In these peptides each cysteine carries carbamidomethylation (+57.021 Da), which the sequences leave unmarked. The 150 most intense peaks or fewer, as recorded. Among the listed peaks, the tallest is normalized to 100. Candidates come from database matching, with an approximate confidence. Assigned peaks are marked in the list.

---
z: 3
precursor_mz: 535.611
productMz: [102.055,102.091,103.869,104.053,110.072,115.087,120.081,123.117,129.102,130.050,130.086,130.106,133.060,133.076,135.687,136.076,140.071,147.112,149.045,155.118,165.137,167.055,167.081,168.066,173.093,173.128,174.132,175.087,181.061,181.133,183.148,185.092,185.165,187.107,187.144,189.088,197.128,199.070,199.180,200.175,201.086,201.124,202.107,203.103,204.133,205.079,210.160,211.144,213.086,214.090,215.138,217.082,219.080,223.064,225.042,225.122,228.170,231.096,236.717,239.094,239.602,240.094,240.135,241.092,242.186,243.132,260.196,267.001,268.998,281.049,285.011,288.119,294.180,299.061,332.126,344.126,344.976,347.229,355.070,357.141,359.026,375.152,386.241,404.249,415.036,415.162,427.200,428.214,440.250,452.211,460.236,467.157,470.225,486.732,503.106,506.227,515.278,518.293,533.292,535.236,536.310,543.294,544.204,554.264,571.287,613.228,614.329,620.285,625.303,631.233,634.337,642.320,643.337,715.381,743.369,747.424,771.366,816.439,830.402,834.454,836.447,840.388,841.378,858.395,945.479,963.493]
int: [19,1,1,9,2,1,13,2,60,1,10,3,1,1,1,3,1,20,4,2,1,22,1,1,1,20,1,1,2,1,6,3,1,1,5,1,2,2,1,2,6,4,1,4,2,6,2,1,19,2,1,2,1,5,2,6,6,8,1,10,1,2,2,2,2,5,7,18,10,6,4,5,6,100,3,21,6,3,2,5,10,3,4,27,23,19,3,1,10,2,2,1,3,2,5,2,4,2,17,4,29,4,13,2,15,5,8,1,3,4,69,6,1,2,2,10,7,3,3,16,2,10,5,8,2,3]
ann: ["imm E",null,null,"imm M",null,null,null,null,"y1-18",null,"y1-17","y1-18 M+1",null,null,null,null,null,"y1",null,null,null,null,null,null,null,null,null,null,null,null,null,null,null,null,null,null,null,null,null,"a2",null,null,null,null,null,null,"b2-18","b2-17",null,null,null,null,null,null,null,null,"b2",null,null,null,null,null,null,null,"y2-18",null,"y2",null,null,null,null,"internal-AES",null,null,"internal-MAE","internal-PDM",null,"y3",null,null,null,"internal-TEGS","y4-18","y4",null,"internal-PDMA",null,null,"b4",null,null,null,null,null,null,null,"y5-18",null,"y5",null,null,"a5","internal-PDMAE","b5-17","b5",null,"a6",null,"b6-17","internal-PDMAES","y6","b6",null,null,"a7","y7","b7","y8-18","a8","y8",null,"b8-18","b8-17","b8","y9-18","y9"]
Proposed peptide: KVPDMAESITEGSLK
Confidence: 99%
Calculated monoisotopic mass: 1603.8127 Da | Explained intensity: 50% | Cleavages seen: 12 of 14 | Precursor neutral mass: 1603.811 Da | Termini: one end was not made by the enzyme

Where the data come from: Biological source: Saccharomycopsis capsularis. Recorded for this sample: strain: NRRL Y-17639; genotype: tRNA-Leu(CAG) deletion; material: cells; treatment: sporulation condition; medium: YM agar; time: 24 days at 25 °C. Proteolytic enzyme: trypsin. The instrument used was Q Exactive. Peaks come from MaxQuant's processed lists, in which most multiply charged fragments are given as 1+.